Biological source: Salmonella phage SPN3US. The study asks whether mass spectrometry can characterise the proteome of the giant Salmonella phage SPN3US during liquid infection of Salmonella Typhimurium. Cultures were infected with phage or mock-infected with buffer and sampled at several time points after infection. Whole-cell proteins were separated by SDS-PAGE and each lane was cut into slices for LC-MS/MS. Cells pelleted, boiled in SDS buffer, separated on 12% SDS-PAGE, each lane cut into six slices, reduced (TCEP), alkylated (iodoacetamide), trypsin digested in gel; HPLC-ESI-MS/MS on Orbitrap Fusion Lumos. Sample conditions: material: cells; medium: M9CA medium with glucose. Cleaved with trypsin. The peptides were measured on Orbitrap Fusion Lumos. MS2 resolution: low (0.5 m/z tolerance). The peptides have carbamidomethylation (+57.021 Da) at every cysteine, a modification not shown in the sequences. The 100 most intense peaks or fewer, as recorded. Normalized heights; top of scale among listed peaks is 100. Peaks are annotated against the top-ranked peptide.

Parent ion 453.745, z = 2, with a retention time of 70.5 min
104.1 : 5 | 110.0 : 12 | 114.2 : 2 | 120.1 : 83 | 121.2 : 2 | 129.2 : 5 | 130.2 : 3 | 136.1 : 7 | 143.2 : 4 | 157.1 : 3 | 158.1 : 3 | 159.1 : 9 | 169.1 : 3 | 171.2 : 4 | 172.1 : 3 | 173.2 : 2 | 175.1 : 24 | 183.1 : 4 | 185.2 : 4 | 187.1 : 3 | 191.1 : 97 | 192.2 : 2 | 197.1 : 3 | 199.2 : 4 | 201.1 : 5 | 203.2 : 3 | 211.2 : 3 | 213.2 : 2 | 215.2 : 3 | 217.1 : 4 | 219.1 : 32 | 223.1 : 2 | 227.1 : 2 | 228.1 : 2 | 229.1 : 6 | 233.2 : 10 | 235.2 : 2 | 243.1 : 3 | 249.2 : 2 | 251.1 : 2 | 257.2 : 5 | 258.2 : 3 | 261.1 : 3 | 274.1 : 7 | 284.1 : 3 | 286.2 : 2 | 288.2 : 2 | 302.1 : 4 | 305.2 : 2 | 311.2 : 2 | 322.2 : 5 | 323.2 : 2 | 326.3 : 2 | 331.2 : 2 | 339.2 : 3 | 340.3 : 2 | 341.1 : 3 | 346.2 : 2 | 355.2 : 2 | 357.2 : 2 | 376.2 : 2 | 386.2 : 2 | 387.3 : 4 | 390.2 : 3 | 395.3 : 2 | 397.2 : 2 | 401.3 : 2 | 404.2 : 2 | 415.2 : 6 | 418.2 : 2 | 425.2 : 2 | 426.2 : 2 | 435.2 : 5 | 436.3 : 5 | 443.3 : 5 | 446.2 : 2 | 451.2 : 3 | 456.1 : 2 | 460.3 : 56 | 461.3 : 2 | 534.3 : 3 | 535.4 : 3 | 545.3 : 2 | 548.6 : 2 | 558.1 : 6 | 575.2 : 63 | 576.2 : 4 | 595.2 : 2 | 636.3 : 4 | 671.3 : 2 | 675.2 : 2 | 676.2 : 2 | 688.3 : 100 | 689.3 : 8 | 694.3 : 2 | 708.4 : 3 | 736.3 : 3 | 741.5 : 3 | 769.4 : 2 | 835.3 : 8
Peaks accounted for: F immonium 120.1, y1-H2O 157.1, y1-NH3 158.1, W immonium 159.1, y1 175.1, a2 191.1, b2-H2O 201.1, b2 219.1, y2-NH3 257.2, y2 274.1, y3 460.3, y3 13C 461.3, y4 575.2, y4 13C 576.2, y5-NH3 671.3, y5 688.3, y5 13C 689.3, y6 835.3
Candidate sequences: {"AFLDWVR": "very strong, 99%"}
PTMs: none | Backbone bonds with an ion: 6 of 6 | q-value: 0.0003 | Species: Salmonella phage